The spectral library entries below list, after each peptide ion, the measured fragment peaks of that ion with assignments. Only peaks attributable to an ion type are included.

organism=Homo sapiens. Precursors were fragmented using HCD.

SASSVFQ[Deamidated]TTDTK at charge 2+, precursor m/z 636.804
```
m/z=120.081, RelativeIntensity=4, assignment=imm. F;
m/z=129.102, RelativeIntensity=11, assignment=y1-H2O;
m/z=131.082, RelativeIntensity=35, assignment=a2;
m/z=159.077, RelativeIntensity=34, assignment=b2;
m/z=228.098, RelativeIntensity=6, assignment=b3-H2O;
m/z=246.109, RelativeIntensity=7, assignment=b3;
m/z=248.160, RelativeIntensity=24, assignment=y2;
m/z=315.131, RelativeIntensity=10, assignment=b4-H2O;
m/z=363.187, RelativeIntensity=6, assignment=y3;
m/z=414.193, RelativeIntensity=7, assignment=b5-H2O;
m/z=464.233, RelativeIntensity=5, assignment=y4;
m/z=565.284, RelativeIntensity=33, assignment=y5;
m/z=694.329, RelativeIntensity=19, assignment=y6;
m/z=841.394, RelativeIntensity=100, assignment=y7;
m/z=940.459, RelativeIntensity=25, assignment=y8;
m/z=1027.483, RelativeIntensity=11, assignment=y9;
m/z=1114.521, RelativeIntensity=27, assignment=y10
```
Est. probability: 99%